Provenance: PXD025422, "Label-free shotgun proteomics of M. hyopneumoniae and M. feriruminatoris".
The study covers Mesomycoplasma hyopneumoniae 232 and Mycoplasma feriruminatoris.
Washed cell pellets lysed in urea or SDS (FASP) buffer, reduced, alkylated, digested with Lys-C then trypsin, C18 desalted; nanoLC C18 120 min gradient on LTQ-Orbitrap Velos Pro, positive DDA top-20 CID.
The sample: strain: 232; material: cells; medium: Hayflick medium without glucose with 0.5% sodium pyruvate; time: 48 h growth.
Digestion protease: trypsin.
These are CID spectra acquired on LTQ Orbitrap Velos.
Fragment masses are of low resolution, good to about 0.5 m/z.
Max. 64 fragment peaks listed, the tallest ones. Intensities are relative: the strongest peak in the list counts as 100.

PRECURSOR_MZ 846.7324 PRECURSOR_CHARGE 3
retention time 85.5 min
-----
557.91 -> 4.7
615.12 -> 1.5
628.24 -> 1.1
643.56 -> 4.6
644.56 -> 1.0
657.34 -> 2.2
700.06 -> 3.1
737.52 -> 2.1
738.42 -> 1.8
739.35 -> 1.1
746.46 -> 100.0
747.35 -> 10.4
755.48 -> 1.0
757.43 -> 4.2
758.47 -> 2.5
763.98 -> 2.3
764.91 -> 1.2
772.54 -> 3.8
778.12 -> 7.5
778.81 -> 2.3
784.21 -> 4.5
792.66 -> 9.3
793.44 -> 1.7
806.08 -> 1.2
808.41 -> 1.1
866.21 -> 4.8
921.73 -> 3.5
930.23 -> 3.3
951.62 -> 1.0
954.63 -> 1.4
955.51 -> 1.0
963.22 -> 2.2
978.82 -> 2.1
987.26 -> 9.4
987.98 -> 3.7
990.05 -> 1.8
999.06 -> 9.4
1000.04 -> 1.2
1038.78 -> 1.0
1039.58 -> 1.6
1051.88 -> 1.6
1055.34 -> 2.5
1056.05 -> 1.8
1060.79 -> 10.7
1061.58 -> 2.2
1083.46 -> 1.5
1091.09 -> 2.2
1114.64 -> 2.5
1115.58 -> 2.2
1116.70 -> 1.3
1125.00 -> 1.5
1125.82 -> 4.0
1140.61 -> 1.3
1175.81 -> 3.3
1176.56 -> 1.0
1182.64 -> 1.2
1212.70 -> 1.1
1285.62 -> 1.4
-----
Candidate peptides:
1. STTEFNQFGQIGNPFIETENHK (confident, 99%)
Elemental formula: C112H164N30O38
Calculated mass: 2537.1823 Da
Matched intensity: 25%
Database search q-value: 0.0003
Protein match: DNA polymerase III subunit gamma/tau (dnaX, Q601S8)
Residues: 465-486
Residues whose order the peaks leave open: S1-T2, T3-E4, G12-N13, P14-I16, E17-K22
Fragment ions: 557.91 [y9^2], 643.56 [y11^2], 700.06 [y12^2], 757.43 [y6], 758.47 [y6+i], 763.98 [y13^2], 792.66 [y14^2], 866.21 [y15^2], 930.23 [y16^2], 987.26 [y17^2], 1060.79 [y18^2], 1114.64 [y9], 1115.58 [y9+i], 1175.81 [y20^2]